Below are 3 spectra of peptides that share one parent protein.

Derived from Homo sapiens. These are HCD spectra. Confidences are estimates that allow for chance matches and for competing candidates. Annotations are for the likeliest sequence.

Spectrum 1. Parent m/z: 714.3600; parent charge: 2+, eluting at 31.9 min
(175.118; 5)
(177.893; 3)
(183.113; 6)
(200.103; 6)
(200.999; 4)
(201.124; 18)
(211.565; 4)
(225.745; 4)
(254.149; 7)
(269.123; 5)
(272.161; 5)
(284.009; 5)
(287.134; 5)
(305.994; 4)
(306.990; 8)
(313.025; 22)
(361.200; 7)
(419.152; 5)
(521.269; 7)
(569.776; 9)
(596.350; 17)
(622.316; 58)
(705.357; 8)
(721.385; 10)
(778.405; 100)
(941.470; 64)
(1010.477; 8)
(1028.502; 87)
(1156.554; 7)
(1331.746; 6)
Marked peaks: {"175.118": "y1", "183.113": "b2-H2O", "200.103": "internal AQ", "201.124": "b2", "254.149": "b3-H2O", "269.123": "internal SAQ-H2O", "272.161": "b3", "287.134": "internal SAQ", "361.200": "y7 2+", "521.269": "y5", "569.776": "y11-H2O 2+", "622.316": "y6", "705.357": "parent-H2O 2+", "721.385": "y7", "778.405": "y8", "941.470": "y9", "1028.502": "y10", "1156.554": "y11"}
Peptide call: LSAQSYGVTSSTAR
Match probability: 0.99

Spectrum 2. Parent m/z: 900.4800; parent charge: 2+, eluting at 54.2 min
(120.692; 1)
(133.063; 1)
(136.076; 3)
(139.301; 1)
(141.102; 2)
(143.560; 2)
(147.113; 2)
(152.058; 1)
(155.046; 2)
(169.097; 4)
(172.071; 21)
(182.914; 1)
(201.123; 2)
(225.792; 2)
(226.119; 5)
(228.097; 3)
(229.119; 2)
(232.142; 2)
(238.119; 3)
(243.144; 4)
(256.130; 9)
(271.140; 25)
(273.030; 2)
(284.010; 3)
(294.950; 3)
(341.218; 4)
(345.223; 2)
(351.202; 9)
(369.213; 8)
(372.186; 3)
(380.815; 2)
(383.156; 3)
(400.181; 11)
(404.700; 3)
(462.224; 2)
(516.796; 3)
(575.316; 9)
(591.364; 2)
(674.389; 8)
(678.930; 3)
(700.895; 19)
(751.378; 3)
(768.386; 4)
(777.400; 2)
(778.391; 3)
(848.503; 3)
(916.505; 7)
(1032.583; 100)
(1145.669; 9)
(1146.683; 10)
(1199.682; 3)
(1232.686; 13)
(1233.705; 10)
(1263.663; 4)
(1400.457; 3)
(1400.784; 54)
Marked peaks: {"141.102": "internal PA-CO", "155.046": "b2-NH3", "169.097": "internal PA", "172.071": "b2", "201.123": "internal SL", "229.119": "internal VE", "232.142": "y2", "238.119": "internal PAS-H2O", "243.144": "a3", "256.130": "internal PAS", "271.140": "b3", "345.223": "y3", "369.213": "internal PASL", "372.186": "a4", "383.156": "b4-NH3", "400.181": "b4", "516.796": "y10 2+", "591.364": "y5", "700.895": "y14 2+", "768.386": "b8", "848.503": "y8", "1032.583": "y10", "1145.669": "y11", "1232.686": "y12", "1400.784": "y14"}
Peptide call: GNVEPASLPSASVFVLGR
Match probability: 0.90

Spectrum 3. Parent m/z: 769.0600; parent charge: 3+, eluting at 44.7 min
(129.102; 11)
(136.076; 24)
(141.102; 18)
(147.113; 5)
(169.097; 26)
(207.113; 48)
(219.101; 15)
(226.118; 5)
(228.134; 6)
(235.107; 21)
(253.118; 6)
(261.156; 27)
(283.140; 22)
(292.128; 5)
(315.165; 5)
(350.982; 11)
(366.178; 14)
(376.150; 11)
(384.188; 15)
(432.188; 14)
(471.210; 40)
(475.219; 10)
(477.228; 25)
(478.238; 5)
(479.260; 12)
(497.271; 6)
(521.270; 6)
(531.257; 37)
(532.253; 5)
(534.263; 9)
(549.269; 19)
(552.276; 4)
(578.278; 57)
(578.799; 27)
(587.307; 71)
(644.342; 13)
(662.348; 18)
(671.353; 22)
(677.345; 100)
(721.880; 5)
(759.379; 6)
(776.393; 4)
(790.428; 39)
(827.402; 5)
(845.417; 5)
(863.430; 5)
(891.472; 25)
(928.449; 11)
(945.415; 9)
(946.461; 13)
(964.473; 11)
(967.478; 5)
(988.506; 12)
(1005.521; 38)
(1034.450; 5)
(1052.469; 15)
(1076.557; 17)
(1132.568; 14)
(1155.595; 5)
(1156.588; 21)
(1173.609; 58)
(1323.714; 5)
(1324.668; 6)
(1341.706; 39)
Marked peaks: {"129.102": "y1-H2O", "141.102": "internal PA-CO", "147.113": "y1", "169.097": "internal PA", "207.113": "a2", "228.134": "internal IN", "235.107": "b2", "261.156": "y2", "283.140": "internal PAN", "292.128": "b3", "315.165": "internal INS", "384.188": "internal PANT", "432.188": "b5-H2O", "477.228": "y4", "497.271": "internal PANTI", "521.270": "a6", "531.257": "b6-H2O", "549.269": "b6", "552.276": "internal PAPANT", "578.278": "y5", "578.799": "y11-NH3 2+", "587.307": "y11 2+", "644.342": "b7-H2O", "662.348": "b7", "671.353": "y13 2+", "677.345": "y6", "721.880": "y14 2+", "776.393": "b8", "790.428": "y7", "845.417": "b9-H2O", "863.430": "b9", "891.472": "y8", "946.461": "b10-H2O", "964.473": "b10", "988.506": "y9-NH3", "1005.521": "y9", "1076.557": "y10", "1132.568": "b12", "1155.595": "y11-H2O", "1156.588": "y11-NH3", "1173.609": "y11", "1324.668": "y13-NH3", "1341.706": "y13"}
Peptide call: SFGTGVINSTPAPANTIVTSENK
Match probability: 0.99

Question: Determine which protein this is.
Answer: Nuclear pore complex protein Nup153 (NUP153, P49790).

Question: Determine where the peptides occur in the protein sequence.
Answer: LSAQSYGVTSSTAR (296-309), SFGTGVINSTPAPANTIVTSENK (1023-1045), GNVEPASLPSASVFVLGR (1085-1102).

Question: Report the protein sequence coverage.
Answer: 55 of 1475 residues (4%).